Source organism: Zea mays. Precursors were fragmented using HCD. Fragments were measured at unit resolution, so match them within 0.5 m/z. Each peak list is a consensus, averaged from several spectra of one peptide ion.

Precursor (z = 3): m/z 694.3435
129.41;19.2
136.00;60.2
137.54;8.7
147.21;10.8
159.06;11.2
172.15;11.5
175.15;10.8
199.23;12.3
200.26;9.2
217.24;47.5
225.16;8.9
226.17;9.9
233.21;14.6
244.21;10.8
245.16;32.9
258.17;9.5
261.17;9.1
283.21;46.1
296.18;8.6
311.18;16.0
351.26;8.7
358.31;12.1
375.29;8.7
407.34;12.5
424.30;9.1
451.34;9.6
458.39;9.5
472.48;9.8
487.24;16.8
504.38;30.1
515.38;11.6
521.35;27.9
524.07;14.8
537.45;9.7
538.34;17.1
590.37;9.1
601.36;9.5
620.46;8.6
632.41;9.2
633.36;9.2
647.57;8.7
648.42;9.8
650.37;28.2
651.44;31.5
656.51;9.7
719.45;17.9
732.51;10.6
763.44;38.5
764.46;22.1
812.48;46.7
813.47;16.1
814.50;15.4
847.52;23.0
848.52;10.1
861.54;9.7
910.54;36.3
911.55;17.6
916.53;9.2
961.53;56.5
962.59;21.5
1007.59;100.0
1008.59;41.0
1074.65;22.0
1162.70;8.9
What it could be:
- FYISHAQNLPFIENMEK	99%
Modifications: none
Chemical formula: C96H141N23O27S
Monoisotopic mass: 2080.0088 Da
Matched intensity: 56%
Bonds covered: 13 of 16
Residues the ladder does not order: F1-Y2, S4-H5, M15-E16
Assigned peaks:
* 136.00 = immonium Y
* 147.21 = y1
* 261.17 = y4++
* 283.21 = a2
* 311.18 = b2
* 407.34 = y3
* 424.30 = b3
* 472.48 = b8-H2O++
* 504.38 = y8++
* 521.35 = y4
* 620.46 = a5
* 633.36 = y5-NH3
* 648.42 = b5
* 650.37 = y5
* 719.45 = b6
* 763.44 = y6
* 764.46 = y6 isotope
* 847.52 = b7
* 848.52 = b7 isotope
* 910.54 = y7
* 911.55 = y7 isotope
* 961.53 = b8
* 962.59 = b8 isotope
* 1007.59 = y8
* 1008.59 = y8 isotope
* 1074.65 = b9